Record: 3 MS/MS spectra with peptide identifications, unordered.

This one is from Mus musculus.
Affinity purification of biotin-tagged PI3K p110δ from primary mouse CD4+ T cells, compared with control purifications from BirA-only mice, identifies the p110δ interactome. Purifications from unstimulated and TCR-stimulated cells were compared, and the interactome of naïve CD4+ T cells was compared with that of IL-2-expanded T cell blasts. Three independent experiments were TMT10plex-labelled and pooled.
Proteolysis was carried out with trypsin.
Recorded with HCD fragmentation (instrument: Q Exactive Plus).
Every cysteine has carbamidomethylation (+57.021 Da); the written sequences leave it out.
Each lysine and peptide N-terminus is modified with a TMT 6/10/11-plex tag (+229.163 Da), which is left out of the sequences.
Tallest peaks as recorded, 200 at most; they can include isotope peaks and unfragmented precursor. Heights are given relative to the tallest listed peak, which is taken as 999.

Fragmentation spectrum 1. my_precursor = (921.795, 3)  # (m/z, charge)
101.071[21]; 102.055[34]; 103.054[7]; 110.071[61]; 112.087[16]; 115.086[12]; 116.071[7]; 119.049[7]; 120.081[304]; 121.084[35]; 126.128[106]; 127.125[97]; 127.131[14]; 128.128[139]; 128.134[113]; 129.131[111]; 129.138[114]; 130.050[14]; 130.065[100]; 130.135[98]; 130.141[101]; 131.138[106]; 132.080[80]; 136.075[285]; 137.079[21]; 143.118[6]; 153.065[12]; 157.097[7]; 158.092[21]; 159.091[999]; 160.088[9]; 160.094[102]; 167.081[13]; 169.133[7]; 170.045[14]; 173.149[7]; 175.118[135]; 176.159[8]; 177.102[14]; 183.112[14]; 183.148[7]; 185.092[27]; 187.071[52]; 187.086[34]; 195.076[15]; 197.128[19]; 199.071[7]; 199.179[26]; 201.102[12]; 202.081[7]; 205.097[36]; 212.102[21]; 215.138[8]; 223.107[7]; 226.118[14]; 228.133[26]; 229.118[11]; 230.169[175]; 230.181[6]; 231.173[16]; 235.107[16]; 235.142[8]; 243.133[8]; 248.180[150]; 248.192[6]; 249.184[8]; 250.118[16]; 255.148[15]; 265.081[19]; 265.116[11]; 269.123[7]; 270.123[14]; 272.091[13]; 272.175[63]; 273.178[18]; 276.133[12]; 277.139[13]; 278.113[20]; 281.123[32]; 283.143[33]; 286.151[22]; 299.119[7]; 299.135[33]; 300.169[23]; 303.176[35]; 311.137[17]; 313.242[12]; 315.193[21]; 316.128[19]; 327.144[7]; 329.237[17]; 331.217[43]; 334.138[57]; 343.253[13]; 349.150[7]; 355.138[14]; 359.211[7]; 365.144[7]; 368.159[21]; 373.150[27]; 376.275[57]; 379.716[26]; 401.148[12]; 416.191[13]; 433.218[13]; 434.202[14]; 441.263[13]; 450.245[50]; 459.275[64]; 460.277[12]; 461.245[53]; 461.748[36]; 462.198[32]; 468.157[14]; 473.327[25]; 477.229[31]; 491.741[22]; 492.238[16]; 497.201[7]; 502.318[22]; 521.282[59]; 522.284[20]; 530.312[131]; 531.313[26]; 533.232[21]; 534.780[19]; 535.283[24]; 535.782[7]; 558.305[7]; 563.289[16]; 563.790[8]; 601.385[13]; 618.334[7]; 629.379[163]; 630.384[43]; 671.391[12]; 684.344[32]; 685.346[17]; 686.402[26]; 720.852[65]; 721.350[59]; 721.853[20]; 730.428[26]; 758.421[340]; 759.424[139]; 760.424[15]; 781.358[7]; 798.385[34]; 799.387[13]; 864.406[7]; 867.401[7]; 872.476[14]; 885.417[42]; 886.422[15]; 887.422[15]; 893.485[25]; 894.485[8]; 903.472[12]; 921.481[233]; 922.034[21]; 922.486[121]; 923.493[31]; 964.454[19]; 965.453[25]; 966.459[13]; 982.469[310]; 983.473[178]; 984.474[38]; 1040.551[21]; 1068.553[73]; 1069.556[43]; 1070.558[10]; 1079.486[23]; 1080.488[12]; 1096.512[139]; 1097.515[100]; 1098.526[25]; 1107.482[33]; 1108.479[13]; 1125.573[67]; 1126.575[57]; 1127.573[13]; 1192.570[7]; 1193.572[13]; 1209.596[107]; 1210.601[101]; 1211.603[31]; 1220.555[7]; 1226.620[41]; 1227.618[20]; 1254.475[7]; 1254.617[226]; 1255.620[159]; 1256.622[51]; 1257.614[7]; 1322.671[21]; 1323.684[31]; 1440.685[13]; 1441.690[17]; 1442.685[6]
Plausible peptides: {"TQAVEYFGEWILNPSNYAFQR at M+1": 0.99}
Fragment assignments:
mz,ion
175.118,y(1)
303.176,y(2)
450.245,y(3)
521.282,y(4)
684.344,y(5)
798.385,y(6)
885.417,y(7)
982.469,y(8)
491.741,y(8)^2+
1096.512,y(9)
1209.596,y(10)
1322.671,y(11)
331.217,b(1)
459.275,b(2)
530.312,b(3)
629.379,b(4)
758.421,b(5)
1068.553,b(7)
1125.573,b(8)
1254.617,b(9)
1440.685,b(10)
158.092,y(1)-17
286.151,y(2)-17
433.218,y(3)-17
781.358,y(6)-17
867.401,y(7)-18
964.454,y(8)-18
1079.486,y(9)-17
1192.570,y(10)-17
441.263,b(2)-18
903.472,b(6)-18
502.318,a(3)
601.385,a(4)
730.428,a(5)
1040.551,a(7)
1226.620,a(9)
157.097,int. PS-28
167.081,int. PS-18
177.102,int. FG-28
185.092,int. PS
187.071,int. GE
202.081,int. SN
205.097,int. FG
212.102,int. NP
228.133,int. LN
229.118,int. VE
235.107,int. YA
250.118,int. NY-28
272.175,int. WI-28
276.133,int. FQ
278.113,int. NY
281.123,int. NPS-18
283.143,int. YF-28
299.135,int. NPS
300.169,int. WI
311.137,int. YF
316.128,int. EW
334.138,int. FGE
349.150,int. NYA
355.138,int. GEW-18
365.144,int. SNY
368.159,int. YFG
373.150,int. GEW
462.198,int. PSNY
497.201,int. EYFG
533.232,int. PSNYA
101.071,imm(Q)
102.055,imm(E)
112.087,imm(R-17)
120.081,imm(F)
136.075,imm(Y)
159.091,imm(W)
230.169,whole tag
126.128,reporter
127.125,reporter
127.131,reporter
128.128,reporter
128.134,reporter
129.131,reporter
129.138,reporter
130.135,reporter
130.141,reporter
131.138,reporter
121.084,imm(F) M+1
137.079,imm(Y) M+1
160.094,imm(W) M+1
231.173,whole tag M+1
273.178,int. WI-28 M+1
460.277,b(2) M+1
492.238,y(8)^2+ M+1
522.284,y(4) M+1
531.313,b(3) M+1
630.384,b(4) M+1
685.346,y(5) M+1
759.424,b(5) M+1
760.424,b(5) M+2
799.387,y(6) M+1
886.422,y(7) M+1
887.422,y(7) M+2
965.453,y(8)-18 M+1
966.459,y(8)-18 M+2
983.473,y(8) M+1
984.474,y(8) M+2
1069.556,b(7) M+1
1070.558,b(7) M+2
1080.488,y(9)-17 M+1
1097.515,y(9) M+1
1098.526,y(9) M+2
1126.575,b(8) M+1
1127.573,b(8) M+2
1193.572,y(10)-17 M+1
1210.601,y(10) M+1
1211.603,y(10) M+2
1227.618,a(9) M+1
1255.620,b(9) M+1
1256.622,b(9) M+2
1323.684,y(11) M+1
1441.690,b(10) M+1
1442.685,b(10) M+2

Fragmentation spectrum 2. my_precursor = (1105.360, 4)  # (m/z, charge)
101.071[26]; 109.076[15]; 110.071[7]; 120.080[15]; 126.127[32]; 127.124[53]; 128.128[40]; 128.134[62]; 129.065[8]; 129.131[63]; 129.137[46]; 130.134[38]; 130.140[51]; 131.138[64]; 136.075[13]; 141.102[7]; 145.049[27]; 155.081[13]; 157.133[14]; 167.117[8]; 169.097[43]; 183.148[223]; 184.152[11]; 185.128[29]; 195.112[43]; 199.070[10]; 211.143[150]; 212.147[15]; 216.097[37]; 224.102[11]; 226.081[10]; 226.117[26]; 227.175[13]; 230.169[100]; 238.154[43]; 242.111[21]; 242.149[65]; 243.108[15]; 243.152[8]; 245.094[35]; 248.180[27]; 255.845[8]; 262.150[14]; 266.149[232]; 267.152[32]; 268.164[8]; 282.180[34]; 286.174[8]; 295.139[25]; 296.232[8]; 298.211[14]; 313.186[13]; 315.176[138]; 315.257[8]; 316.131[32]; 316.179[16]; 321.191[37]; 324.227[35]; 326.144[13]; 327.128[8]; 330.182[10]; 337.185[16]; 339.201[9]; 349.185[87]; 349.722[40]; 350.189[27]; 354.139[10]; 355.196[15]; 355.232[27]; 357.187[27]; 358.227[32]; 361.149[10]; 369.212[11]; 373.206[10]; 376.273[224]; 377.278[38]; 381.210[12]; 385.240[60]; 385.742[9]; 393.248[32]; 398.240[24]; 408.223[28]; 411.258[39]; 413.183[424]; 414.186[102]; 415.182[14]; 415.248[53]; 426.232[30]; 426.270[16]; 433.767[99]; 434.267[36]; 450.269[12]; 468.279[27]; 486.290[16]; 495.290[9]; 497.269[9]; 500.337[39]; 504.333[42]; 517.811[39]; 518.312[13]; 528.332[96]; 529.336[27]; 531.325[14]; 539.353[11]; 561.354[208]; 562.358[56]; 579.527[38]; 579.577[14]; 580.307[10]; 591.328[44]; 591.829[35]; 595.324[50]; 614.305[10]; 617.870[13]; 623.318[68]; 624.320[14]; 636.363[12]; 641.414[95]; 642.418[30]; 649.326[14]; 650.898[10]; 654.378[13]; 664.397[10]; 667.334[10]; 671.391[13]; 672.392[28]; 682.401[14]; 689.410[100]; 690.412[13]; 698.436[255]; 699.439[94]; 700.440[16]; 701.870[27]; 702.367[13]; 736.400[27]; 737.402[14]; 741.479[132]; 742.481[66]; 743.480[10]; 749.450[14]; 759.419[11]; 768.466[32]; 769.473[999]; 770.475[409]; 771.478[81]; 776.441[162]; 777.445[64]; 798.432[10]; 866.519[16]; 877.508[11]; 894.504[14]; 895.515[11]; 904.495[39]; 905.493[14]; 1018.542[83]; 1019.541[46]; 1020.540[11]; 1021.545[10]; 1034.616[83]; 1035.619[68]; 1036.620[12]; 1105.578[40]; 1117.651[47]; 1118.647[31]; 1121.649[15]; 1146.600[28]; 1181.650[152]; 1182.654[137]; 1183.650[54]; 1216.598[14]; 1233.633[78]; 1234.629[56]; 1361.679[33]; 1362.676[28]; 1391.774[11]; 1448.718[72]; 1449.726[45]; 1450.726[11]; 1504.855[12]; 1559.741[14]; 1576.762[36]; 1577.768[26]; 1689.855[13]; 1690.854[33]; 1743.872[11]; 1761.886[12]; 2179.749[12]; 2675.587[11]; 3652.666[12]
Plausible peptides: {"QGLLGAPPAM(ox)PLLSGPALSTALLQLALQSQSQNQSQGQK at M+2": 0.95}
Fragment assignments:
mz,ion
376.273,y(1)
504.333,y(2)
561.354,y(3)
689.410,y(4)
776.441,y(5)
904.495,y(6)
1018.542,y(7)
1146.600,y(8)
1233.633,y(9)
1361.679,y(10)
1448.718,y(11)
1689.855,y(13)
358.227,b(1)
415.248,b(2)
528.332,b(3)
641.414,b(4)
698.436,b(5)
769.473,b(6)
866.519,b(7)
1034.616,b(9)
1181.650,b(10)
1391.774,b(12)
1504.855,b(13)
759.419,y(5)-17
1216.598,y(9)-17
1559.741,y(12)-17
1743.872,y(14)-17
1117.651,b(10)-64
500.337,a(3)
741.479,a(6)
129.065,int. GA
141.102,int. AP-28
155.081,int. GP
157.133,int. AL-28
167.117,int. PP-28
169.097,int. AP
183.148,int. PL-28
185.128,int. AL
195.112,int. PP
211.143,int. PL
216.097,int. QS
224.102,int. SGP-18
226.117,int. GAP
227.175,int. LL
242.111,int. SGP
242.149,int. LQ
243.108,int. QN
245.094,int. M(ox)P
266.149,int. APP
268.164,int. TAL-18
282.180,int. PAL
286.174,int. TAL
298.211,int. ALL
313.186,int. QLA
316.131,int. PAM(ox)
324.227,int. PLL
337.185,int. APPA
339.201,int. LGAP
355.196,int. LSGP
355.232,int. LLQ
369.212,int. PALS
373.206,int. ALST
411.258,int. PLLS
413.183,int. PPAM(ox)
426.270,int. ALLQ
468.279,int. PLLSG
623.318,int. PPAM(ox)PL
101.071,imm(Q)
230.169,whole tag
126.127,reporter
127.124,reporter
128.128,reporter
128.134,reporter
129.131,reporter
129.137,reporter
130.134,reporter
130.140,reporter
131.138,reporter
184.152,int. PL-28 M+1
212.147,int. PL M+1
243.152,int. LQ M+1
267.152,int. APP M+1
377.278,y(1) M+1
414.186,int. PPAM(ox) M+1
529.336,b(3) M+1
562.358,y(3) M+1
624.320,int. PPAM(ox)PL M+1
642.418,b(4) M+1
690.412,y(4) M+1
699.439,b(5) M+1
700.440,b(5) M+2
742.481,a(6) M+1
743.480,a(6) M+2
770.475,b(6) M+1
771.478,b(6) M+2
777.445,y(5) M+1
905.493,y(6) M+1
1019.541,y(7) M+1
1020.540,y(7) M+2
1021.545,y(7) M+3
1035.619,b(9) M+1
1036.620,b(9) M+2
1118.647,b(10)-64 M+1
1182.654,b(10) M+1
1183.650,b(10) M+2
1234.629,y(9) M+1
1362.676,y(10) M+1
1449.726,y(11) M+1
1450.726,y(11) M+2
1690.854,y(13) M+1

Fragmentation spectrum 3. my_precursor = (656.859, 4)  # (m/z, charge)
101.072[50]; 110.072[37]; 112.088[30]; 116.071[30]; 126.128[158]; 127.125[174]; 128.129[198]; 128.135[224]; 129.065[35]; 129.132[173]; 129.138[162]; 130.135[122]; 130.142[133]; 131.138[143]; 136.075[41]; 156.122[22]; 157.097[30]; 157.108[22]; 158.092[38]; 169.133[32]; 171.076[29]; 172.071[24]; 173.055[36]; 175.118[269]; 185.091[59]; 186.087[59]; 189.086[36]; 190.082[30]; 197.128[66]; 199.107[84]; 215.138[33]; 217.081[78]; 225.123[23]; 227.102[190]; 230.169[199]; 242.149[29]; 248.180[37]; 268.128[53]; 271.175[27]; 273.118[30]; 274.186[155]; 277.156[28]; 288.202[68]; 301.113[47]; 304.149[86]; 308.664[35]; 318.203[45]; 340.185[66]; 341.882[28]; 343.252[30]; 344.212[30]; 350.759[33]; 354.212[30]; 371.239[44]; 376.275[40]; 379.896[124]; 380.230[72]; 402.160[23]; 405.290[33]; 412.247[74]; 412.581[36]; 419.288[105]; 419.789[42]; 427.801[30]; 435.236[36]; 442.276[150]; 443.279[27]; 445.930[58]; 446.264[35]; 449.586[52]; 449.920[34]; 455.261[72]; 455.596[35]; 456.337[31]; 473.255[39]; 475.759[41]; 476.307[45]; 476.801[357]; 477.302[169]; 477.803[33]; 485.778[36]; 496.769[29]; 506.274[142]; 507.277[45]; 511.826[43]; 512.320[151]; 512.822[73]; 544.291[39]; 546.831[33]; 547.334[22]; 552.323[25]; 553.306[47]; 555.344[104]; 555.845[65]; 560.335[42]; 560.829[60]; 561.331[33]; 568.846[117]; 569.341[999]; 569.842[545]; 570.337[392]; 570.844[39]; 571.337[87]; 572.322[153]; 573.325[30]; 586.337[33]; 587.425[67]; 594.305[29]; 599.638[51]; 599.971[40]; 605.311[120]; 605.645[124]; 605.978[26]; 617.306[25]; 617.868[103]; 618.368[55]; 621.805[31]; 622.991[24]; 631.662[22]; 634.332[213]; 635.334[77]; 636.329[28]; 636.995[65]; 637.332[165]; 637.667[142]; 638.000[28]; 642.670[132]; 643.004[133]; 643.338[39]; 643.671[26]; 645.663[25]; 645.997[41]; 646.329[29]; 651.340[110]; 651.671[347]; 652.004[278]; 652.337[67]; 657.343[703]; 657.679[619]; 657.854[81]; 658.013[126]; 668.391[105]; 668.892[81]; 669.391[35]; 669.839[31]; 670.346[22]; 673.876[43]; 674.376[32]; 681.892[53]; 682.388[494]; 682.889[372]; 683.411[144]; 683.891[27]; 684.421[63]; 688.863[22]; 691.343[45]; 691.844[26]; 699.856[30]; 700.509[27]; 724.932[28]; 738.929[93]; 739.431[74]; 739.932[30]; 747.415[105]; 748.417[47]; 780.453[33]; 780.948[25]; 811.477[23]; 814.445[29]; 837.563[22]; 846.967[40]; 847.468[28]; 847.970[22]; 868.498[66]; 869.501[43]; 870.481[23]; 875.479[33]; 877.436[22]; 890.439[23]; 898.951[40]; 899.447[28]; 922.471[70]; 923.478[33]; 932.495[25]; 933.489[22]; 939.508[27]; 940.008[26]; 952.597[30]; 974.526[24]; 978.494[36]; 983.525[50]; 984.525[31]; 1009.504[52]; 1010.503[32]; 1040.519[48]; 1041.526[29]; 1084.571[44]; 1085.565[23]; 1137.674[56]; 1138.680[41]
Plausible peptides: {"KIHN(deam)ANPELTDGQIQAM(ox)LR": 0.98}
Fragment assignments:
mz,ion
175.118,y(1)
288.202,y(2)
435.236,y(3)
506.274,y(4)
634.332,y(5)
747.415,y(6)
875.479,y(7)
932.495,y(8)
587.425,b(1)
700.509,b(2)
350.759,b(2)^2+
837.563,b(3)
419.288,b(3)^2+
952.597,b(4)
476.801,b(4)^2+
318.203,b(4)^3+
512.320,b(5)^2+
341.882,b(5)^3+
1137.674,b(6)
569.341,b(6)^2+
379.896,b(6)^3+
617.868,b(7)^2+
412.247,b(7)^3+
682.388,b(8)^2+
455.261,b(8)^3+
738.929,b(9)^2+
846.967,b(11)^2+
939.508,b(13)^2+
157.108,y(1)-18
158.092,y(1)-17
271.175,y(2)-17
371.239,y(3)-64
442.276,y(4)-64
570.337,y(5)-64
617.306,y(5)-17
811.477,y(7)-64
868.498,y(8)-64
983.525,y(9)-64
1084.571,y(10)-64
560.335,b(6)-18^2+
560.829,b(6)-17^2+
673.876,b(8)-17^2+
780.453,b(10)-18^2+
173.055,int. DG
186.087,int. AN
189.086,int. TD-28
197.128,int. LT-18
199.107,int. PE-28
215.138,int. LT
217.081,int. TD
227.102,int. PE
242.149,int. QI
301.113,int. N(deam)AN
340.185,int. PEL
402.160,int. TDGQ
101.072,imm(Q)
110.072,imm(H)
112.088,imm(R-17)
230.169,whole tag
126.128,reporter
127.125,reporter
128.129,reporter
128.135,reporter
129.132,reporter
129.138,reporter
130.135,reporter
130.142,reporter
131.138,reporter
380.230,b(6)^3+ M+1
412.581,b(7)^3+ M+1
419.789,b(3)^2+ M+1
443.279,y(4)-64 M+1
455.596,b(8)^3+ M+1
477.302,b(4)^2+ M+1
477.803,b(4)^2+ M+2
507.277,y(4) M+1
512.822,b(5)^2+ M+1
561.331,b(6)-17^2+ M+1
569.842,b(6)^2+ M+1
571.337,y(5)-64 M+1
618.368,b(7)^2+ M+1
635.334,y(5) M+1
674.376,b(8)-17^2+ M+1
682.889,b(8)^2+ M+1
739.431,b(9)^2+ M+1
739.932,b(9)^2+ M+2
748.417,y(6) M+1
780.948,b(10)-18^2+ M+1
847.468,b(11)^2+ M+1
847.970,b(11)^2+ M+2
869.501,y(8)-64 M+1
940.008,b(13)^2+ M+1
984.525,y(9)-64 M+1
1085.565,y(10)-64 M+1
1138.680,b(6) M+1